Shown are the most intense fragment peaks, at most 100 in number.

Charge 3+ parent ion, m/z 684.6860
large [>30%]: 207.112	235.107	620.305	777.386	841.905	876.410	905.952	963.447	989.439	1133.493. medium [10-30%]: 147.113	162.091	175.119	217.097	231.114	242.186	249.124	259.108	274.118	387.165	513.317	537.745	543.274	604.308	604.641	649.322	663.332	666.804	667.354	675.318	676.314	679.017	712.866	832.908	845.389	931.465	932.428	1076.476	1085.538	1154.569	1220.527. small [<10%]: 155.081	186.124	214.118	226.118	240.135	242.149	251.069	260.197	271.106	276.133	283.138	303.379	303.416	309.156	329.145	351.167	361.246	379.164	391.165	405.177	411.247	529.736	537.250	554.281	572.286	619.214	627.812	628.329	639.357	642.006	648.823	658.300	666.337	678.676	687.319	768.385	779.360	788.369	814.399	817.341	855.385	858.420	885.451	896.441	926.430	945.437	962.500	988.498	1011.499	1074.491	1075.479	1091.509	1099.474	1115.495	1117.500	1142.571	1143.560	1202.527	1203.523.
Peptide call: GALKEEVASRDQEVEHVR, 99%
Molecular formula: C85H142N28O31
Share of listed intensity explained: 26%
Bonds covered: 10 of 17
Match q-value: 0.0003
Fragment assignments:
  175.119 y1+
  242.149 b3+
  411.247 y3+
  604.308 y15+++
  604.641 y15+++ isotope
  627.812 y10++
  628.329 b6+
  639.357 y5+
  663.332 y11++
  678.676 prec-H2O+++
  679.017 prec-NH3+++
  712.866 y12++
  777.386 y13++
  832.908 y14-H2O++
  841.905 y14++
  905.952 y15++
  962.500 y16++

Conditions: Material from Homo sapiens was analysed. The study searches for proteins that bind cFeimin in human skeletal muscle cells. Flag-tagged cFeimin was overexpressed by adenoviral infection in HSkMC cells, pulled down with anti-Flag beads after 48 h of differentiation, and two SDS-PAGE gel regions were analysed by mass spectrometry. Sample details: strain: HSkMC; material: skeletal muscle cells; genotype: overexpression of Flag-tagged cFeimin; treatment: adenoviral infection; bait Flag-cFeimin; time: 48 h differentiation; extract: anti-Flag (DYKDDDK) agarose pull-down; fraction: gel region 75-150 kDa. Enzyme: trypsin. MS instrument: Orbitrap Fusion | fragmentation: HCD.